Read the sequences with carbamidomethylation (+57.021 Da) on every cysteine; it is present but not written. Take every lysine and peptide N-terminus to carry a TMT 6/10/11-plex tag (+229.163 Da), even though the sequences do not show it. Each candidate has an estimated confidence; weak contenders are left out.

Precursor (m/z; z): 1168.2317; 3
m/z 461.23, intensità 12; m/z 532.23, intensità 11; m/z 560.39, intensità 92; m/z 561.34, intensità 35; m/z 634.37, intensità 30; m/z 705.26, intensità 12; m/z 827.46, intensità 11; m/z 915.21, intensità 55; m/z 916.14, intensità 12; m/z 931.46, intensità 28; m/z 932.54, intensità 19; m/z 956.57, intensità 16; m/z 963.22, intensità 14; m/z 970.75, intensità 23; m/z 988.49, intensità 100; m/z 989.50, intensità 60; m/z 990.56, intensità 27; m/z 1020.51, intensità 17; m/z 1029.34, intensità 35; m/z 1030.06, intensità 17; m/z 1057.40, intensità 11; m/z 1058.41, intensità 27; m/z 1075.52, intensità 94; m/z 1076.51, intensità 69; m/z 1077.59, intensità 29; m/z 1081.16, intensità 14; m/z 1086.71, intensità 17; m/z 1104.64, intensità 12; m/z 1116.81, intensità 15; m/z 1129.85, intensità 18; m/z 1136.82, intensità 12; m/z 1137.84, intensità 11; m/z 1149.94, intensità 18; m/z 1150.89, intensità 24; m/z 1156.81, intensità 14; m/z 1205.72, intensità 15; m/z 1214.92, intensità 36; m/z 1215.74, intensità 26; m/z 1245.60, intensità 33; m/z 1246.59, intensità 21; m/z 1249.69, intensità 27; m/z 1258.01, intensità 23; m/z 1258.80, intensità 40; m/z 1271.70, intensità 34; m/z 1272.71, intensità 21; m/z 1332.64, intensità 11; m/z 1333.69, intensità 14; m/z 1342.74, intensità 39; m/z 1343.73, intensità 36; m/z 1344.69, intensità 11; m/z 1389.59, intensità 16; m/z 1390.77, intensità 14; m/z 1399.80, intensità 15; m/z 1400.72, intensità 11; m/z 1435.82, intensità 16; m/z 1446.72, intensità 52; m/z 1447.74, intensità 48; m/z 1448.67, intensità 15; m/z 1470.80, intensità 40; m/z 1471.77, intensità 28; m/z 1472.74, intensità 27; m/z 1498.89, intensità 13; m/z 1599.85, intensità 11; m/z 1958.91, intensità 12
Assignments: {"634.37": "y6+", "705.26": "y7+ +A", "931.46": "y9+ +PE", "988.49": "y10+ +G", "1075.52": "y11+ +S", "1245.60": "y13+ +GI", "1332.64": "y14+ +S", "1389.59": "y15+ +G", "1446.72": "y16+ +G", "1081.16": "y23++", "1116.81": "y24++ +A", "461.23": "b3+ +SSG", "560.39": "b4+ +V", "827.46": "b7+ +PGL", "956.57": "b8+ +E", "1271.70": "b11+ +SEV", "1342.74": "b12+ +A", "1399.80": "b13+ +G", "1470.80": "b14+ +A", "915.21": "b17++ +QET", "1029.34": "b19++ +EV", "1129.85": "b22++ +GGS", "1214.92": "b24++ +GI", "1258.01": "b25++ +S", "1058.41": "y11-NH3+", "970.75": "b18-H2O++", "1205.72": "b24-H2O++", "561.34": "b4+ isotope", "932.54": "y9+ isotope", "989.50": "y10+ isotope", "1076.51": "y11+ isotope", "1246.59": "y13+ isotope", "1272.71": "b11+ isotope", "1343.73": "b12+ isotope", "1390.77": "y15+ isotope", "1400.72": "b13+ isotope", "1447.74": "y16+ isotope", "1471.77": "b14+ isotope"}
Suggested sequence: SSGVPGLESEVAGAQETEVGGSGISGPEAGMAEAR (confidence 0.99)
Calculated monoisotopic mass: 3501.6732 Da
Explained intensity: 73%
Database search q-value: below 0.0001
Protein match: EH domain-binding protein 1-like protein 1 (EHBP1L1, Q8N3D4)
Order not shown by the fragments: S1-G3, P5-L7, S9-V11, Q15-T17, E18-V19, G23-I24, P27-E28, G30-R35

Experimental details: The sample was prepared from Homo sapiens. Digestion: trypsin. Which instrument and fragmentation? Orbitrap Fusion and CID. Fragment m/z values are accurate only to about 0.5.